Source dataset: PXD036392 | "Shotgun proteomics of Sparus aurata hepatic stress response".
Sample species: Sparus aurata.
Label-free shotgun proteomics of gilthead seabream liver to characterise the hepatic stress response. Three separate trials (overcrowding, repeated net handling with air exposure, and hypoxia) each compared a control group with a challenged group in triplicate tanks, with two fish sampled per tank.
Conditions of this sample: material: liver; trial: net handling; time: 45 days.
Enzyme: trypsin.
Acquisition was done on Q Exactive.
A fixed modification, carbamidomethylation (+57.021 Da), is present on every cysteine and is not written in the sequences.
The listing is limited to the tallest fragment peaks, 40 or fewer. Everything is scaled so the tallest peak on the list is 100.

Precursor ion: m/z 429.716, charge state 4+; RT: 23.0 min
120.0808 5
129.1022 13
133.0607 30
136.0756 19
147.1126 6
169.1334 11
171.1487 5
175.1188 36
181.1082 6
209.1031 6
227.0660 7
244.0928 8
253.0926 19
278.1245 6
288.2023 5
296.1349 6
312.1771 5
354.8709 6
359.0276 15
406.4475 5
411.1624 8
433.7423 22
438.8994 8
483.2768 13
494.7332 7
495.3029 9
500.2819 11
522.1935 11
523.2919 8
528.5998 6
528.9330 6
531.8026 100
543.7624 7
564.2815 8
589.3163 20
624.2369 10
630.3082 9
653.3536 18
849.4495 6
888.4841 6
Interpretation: DQSAHDPVGRPIMHR
Certainty: 99%
Modifications: none; Formula: C71H114N26O22S; Matched intensity: 62%; Backbone bonds with an ion: 9 of 14; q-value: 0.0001; Protein: Xanthine dehydrogenase/oxidase (LOC115577014, A0A671YSL1); Position in protein: 557-571; Stretches of unproven order: D1-Q2, S3-A4, G9-R10, P11-M13
Fragment matches: y1 at 175.1188, internal-AH-CO at 181.1082, internal-AH at 209.1031, b2-NH3 at 227.0660, b2 at 244.0928, internal-HD at 253.0926, internal-SAH-H2O at 278.1245, internal-SAH at 296.1349, y2 at 312.1771, y9(3+) at 354.8709, internal-SAHD at 411.1624, y7(2+) at 433.7423, y11(3+) at 438.8994, y8(2+) at 483.2768, b5-NH3 at 522.1935, y9-NH3(2+) at 523.2919, y9(2+) at 531.8026, y10(2+) at 589.3163, y5 at 653.3536, y7-NH3 at 849.4495